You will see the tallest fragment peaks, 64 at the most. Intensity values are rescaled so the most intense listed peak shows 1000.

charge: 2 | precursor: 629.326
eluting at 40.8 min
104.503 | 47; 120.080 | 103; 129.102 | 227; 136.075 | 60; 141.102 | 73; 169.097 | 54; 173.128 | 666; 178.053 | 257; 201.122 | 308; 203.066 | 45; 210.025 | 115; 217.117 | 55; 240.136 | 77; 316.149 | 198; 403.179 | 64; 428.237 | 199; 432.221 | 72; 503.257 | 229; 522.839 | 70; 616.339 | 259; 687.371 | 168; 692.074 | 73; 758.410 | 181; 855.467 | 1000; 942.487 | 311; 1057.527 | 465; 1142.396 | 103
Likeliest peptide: SLDSPAALAERGA [secure, 99%]
Mods: none | Molecular formula: C52H88N16O20 | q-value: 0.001 | Protein match: Corticoliberin (CRH, P06850) | Protein positions: 125-137 | Species: Homo sapiens | Precursor neutral mass: 1256.637 Da | Residues the ladder does not order: S1-L2, E10-A13
Marked peaks: 432.221 -> y(4)+, 503.257 -> y(5)+, 616.339 -> y(6)+, 687.371 -> y(7)+, 758.410 -> y(8)+, 855.467 -> y(9)+, 428.237 -> y(9)++, 942.487 -> y(10)+, 1057.527 -> y(11)+, 201.122 -> b(2)+, 316.149 -> b(3)+, 403.179 -> b(4)+, 173.128 -> a(2)+, 141.102 -> int PA-CO, 169.097 -> int PA, 203.066 -> int DS

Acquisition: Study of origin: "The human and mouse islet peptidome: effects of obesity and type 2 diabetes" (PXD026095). The study's record names Homo sapiens and Mus musculus. A protease was not used on the sample before the peptides were measured. Instrument = Q Exactive.